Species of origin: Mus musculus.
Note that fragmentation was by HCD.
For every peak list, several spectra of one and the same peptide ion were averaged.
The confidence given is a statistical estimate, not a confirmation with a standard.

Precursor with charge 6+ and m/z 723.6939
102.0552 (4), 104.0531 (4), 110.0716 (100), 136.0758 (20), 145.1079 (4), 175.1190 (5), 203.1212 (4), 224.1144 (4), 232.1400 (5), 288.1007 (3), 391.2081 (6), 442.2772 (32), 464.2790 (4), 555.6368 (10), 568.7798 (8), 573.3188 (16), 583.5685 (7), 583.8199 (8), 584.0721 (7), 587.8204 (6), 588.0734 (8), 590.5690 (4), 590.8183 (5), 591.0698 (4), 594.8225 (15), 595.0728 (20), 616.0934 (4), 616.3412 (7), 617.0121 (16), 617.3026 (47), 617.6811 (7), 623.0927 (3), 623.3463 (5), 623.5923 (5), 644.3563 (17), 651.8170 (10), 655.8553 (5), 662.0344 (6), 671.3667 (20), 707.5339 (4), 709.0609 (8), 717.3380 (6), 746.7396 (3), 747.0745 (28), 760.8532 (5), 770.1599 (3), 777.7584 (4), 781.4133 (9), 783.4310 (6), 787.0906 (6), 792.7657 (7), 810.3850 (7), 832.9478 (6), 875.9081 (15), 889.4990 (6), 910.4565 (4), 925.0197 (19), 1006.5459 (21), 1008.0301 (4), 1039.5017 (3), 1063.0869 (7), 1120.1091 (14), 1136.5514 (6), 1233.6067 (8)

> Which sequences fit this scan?
* (+144.10)-EGK(+144.10)PINLSHREDLAYLNHIMVSMS(+79.97)PPEEHAMPIGR, probability 0.98

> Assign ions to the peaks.
175.12 (y1) | 232.14 (y2) | 442.28 (y4) | 573.32 (y5) | 644.36 (y6) | 781.41 (y7) | 391.21 (y7(2+)) | 910.46 (y8) | 1039.50 (y9) | 1136.55 (y10) | 568.78 (y10(2+)) | 1233.61 (y11) | 617.30 (y11(2+)) | 464.28 (b6(2+)) | 832.95 (b12(2+)) | 555.64 (b12(3+)) | 889.50 (b13(2+)) | 925.02 (b14(2+)) | 617.01 (b14(3+)) | 1006.55 (b15(2+)) | 671.37 (b15(3+)) | 1063.09 (b16(2+)) | 709.06 (b16(3+)) | 1120.11 (b17(2+)) | 747.07 (b17(3+)) | 792.77 (b18(3+)) | 651.82 (y12-H3PO4(2+)) | 717.34 (y13-H3PO4(2+)) | 760.85 (y14-H3PO4(2+)) | 810.39 (y15-H3PO4(2+)) | 875.91 (y16-H3PO4(2+)) | 102.06 (immonium E) | 104.05 (immonium M) | 110.07 (immonium H) | 136.08 (immonium Y) | 145.11 (intact tag)

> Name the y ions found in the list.
y1, y2, y4, y5, y6, y7, y8, y9, y10 and y11.

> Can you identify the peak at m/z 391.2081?
What appears at m/z 391.2081 is y7(2+), namely the last 7 residues (HAMPIGR), charge 2+.

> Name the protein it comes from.
Transcription factor ETV6 (Etv6, P97360), residues 296 to 330.